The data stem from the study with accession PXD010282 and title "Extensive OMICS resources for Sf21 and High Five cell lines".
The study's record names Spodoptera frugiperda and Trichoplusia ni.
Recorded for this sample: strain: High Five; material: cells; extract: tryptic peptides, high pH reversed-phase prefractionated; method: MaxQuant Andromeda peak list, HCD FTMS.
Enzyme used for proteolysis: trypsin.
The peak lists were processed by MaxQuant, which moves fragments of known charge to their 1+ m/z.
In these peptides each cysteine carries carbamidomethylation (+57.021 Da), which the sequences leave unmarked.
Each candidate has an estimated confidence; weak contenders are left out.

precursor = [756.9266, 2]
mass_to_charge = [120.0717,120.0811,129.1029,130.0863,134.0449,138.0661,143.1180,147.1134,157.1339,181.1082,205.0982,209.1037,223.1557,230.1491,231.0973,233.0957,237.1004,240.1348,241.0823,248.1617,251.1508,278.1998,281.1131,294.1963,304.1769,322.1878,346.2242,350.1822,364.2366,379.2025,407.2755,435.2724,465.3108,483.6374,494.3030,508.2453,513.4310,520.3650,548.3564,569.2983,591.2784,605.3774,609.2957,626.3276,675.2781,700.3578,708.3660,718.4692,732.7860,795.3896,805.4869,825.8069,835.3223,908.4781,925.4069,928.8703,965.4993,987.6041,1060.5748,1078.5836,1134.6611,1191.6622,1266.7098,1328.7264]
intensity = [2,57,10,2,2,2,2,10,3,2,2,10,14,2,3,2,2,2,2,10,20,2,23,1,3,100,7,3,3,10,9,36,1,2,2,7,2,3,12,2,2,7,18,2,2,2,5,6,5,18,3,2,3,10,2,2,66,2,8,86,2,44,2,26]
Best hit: IAHLLGLSVTEMTK
Match probability: 99%
Backbone bonds with an ion: 12 of 13
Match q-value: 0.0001
Precursor neutral mass: 1511.839 Da
Residues whose order the peaks leave open: I1-A2
Interpreted peaks: 322.19 b3, 1078.58 y10, 965.50 y9, 1191.66 y11, 435.27 b4, 1328.73 y12, 251.15 internal-HL, 795.39 y7, 609.30 y5, 223.16 internal-HL-CO, 548.36 b5, 147.11 y1, 129.10 y1-H2O, 379.20 y3, 248.16 y2, 209.10 internal-AH, 908.48 y8, 407.28 a4, 1060.57 y10-H2O, 605.38 b6, 508.25 y4, 718.47 b7, 708.37 y6, 364.24 internal-HLL, 304.18 b3-H2O, 805.49 b8, 157.13 a2, 520.37 a5, 231.10 internal-TE, 987.60 b10-H2O, 130.09 y1-NH3, 181.11 internal-AH-CO, 1134.66 b11, 230.15 y2-H2O, 591.28 y5-H2O, 494.30 b10-H2O++, 233.10 internal-MT, 294.20 a3